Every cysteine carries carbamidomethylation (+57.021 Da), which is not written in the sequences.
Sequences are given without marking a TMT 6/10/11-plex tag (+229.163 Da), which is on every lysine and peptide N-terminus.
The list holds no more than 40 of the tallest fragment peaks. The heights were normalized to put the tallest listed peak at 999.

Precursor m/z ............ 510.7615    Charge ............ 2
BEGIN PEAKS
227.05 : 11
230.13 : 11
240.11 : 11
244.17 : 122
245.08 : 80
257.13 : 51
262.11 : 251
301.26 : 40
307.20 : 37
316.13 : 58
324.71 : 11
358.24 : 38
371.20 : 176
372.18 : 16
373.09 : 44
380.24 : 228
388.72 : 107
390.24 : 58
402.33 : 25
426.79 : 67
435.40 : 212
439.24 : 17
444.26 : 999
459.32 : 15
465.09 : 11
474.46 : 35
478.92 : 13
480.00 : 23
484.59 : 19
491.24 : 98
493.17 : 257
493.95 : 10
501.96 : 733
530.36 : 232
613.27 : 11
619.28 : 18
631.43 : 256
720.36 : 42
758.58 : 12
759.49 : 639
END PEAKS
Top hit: ATGATQQD (near certain)
Monoisotopic mass: 1019.5086 Da
Precursor error: -0.2 ppm
Bonds covered: 5 of 7
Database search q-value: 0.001
Source protein: Nucleolar and coiled-body phosphoprotein 1 (NOLC1, Q14978)
Position in protein: 37-44
Neutral mass: 1019.508 Da
Termini: one end was not made by the enzyme
Residues the ladder does not order: G3-A4, Q7-D8
Peak identities: 244.17 is y2-H2O, 262.11 is y2, 301.26 is b1, 373.09 is y3-NH3, 390.24 is y3, 402.33 is b2, 491.24 is y4, 501.96 is p-H2O^2, 530.36 is b4, 631.43 is b5, 720.36 is y7, 759.49 is b6

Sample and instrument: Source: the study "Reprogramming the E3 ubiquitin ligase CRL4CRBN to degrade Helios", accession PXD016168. The origin of the sample is Homo sapiens. Recorded for this sample: run type: fraction series; strain: Jurkat; material: cells; health: T-cell acute lymphoblastic leukemia cell line; time: 4 hours; tmt channels: vehicle (DMSO) x3, ALV1 1 µM, ALV2 1 µM; fraction: 22. Enzyme: trypsin. Spectra from Orbitrap Fusion Lumos, fragmentation method CID. Fragments were measured at unit resolution, so match them within 0.5 m/z.